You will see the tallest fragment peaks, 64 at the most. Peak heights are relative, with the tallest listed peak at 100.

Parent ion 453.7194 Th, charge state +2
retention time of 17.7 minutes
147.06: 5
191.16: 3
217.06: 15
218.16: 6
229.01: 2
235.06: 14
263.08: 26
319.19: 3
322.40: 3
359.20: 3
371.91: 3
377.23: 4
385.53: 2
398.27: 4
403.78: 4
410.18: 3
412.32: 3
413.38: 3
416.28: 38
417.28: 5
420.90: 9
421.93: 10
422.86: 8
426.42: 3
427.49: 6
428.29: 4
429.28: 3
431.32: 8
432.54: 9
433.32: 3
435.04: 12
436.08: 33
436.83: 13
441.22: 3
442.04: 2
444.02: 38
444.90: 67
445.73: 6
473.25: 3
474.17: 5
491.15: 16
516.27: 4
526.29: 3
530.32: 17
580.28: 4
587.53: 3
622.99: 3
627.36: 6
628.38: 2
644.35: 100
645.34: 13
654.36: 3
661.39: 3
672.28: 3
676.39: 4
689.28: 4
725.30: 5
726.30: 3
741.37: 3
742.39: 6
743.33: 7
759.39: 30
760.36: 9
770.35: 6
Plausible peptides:
* FDNNPTAK 0.99
Mods: none | Molecular formula: C39H59N11O14 | Backbone bonds with an ion: 7 of 7 | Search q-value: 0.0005 | Observed mass: 905.424 Da
Fragment annotation: y6 = 644.35 | p-H2O^2+ = 444.90 | y4 = 416.28 | y7 = 759.39 | b2 = 263.08 | y5 = 530.32 | b4 = 491.15 | a2 = 235.06 | y6 13C = 645.34 | b7 = 760.36 | b7-NH3 = 743.33 | y2 = 218.16 | y6-NH3 = 627.36 | y4 13C = 417.28 | b4-NH3 = 474.17 | y1 = 147.06 | y4-H2O = 398.27 | b6 = 689.28 | b3 = 377.23 | b6-NH3 = 672.28 | y7-H2O = 741.37 | y3 = 319.19 | b4-H2O = 473.25 | b3-H2O = 359.20 | y6-NH3 13C = 628.38

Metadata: Proteins were subjected to digestion with trypsin. Fragmentation was carried out by CID, with LTQ Orbitrap Velos as the instrument. Fragment tolerance: 0.5 m/z.